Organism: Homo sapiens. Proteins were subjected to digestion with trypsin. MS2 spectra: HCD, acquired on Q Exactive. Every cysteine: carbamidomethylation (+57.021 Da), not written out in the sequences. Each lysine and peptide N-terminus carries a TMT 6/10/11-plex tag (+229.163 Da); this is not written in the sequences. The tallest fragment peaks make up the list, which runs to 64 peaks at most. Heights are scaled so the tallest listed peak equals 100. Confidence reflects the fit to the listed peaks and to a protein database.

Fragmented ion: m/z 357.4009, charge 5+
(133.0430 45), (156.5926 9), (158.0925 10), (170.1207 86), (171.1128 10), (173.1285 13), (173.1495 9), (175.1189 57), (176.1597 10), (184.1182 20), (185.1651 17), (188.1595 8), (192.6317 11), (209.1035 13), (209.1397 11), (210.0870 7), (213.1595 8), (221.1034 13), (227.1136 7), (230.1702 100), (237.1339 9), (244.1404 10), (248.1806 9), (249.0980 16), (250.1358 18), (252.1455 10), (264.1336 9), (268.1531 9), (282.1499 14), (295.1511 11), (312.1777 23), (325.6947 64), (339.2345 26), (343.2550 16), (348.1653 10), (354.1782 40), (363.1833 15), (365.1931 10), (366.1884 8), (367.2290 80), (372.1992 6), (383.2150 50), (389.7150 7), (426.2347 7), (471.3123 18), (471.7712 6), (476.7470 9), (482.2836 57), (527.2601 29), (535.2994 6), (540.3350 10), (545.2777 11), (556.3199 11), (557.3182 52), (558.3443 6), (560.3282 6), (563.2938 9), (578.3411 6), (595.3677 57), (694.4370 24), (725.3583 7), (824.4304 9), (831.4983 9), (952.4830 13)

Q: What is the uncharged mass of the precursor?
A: Evaluating 5 × (m/z − 1.00728) gives 1781.968 Da.

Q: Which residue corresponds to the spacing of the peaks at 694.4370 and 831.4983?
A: A difference of 137.0613 is observed; it matches histidine (H), residue mass 137.0589.

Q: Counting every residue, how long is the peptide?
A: Residue count: 13.

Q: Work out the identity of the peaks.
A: 133.0430 Imm-C(cam), 156.5926 y(2)²⁺, 158.0925 y(1)-NH3, 171.1128 internal VA, 175.1189 y(1), 184.1182 b(1)²⁺, 185.1651 internal VL-CO, 209.1035 internal AH, 209.1397 internal HV-CO, 213.1595 internal VL, 230.1702 tag ion, 237.1339 internal HV, 264.1336 b(2)²⁺, 295.1511 y(2)-NH3, 312.1777 y(2), 339.2345 a(1), 354.1782 b(4)-H2O²⁺, 363.1833 b(4)²⁺, 365.1931 internal VQH, 366.1884 y(3)-NH3, 367.2290 b(1), 383.2150 y(3), 426.2347 internal PTVQ, 471.7712 y(8)-NH3²⁺, 476.7470 b(6)²⁺, 482.2836 y(4), 527.2601 b(2), 545.2777 b(7)²⁺, 563.2938 internal PTVQH, 578.3411 y(5)-NH3, 595.3677 y(5), 694.4370 y(6), 725.3583 b(4), 824.4304 b(5), 831.4983 y(7), 952.4830 b(6)

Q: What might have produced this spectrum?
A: HCPTVQHVLVAHR 99%

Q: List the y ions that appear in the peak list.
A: y1, y2, y3, y4, y5, y6 and y7.

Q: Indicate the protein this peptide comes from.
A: Acetyl-coenzyme A synthetase 2-like, mitochondrial (ACSS1, Q9NUB1), residues 241 to 253.

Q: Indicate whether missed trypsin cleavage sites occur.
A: Count: 0.

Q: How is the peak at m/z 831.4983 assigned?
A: m/z 831.4983 is due to y(7), that is, the last 7 residues (HVLVAHR), charge 1+.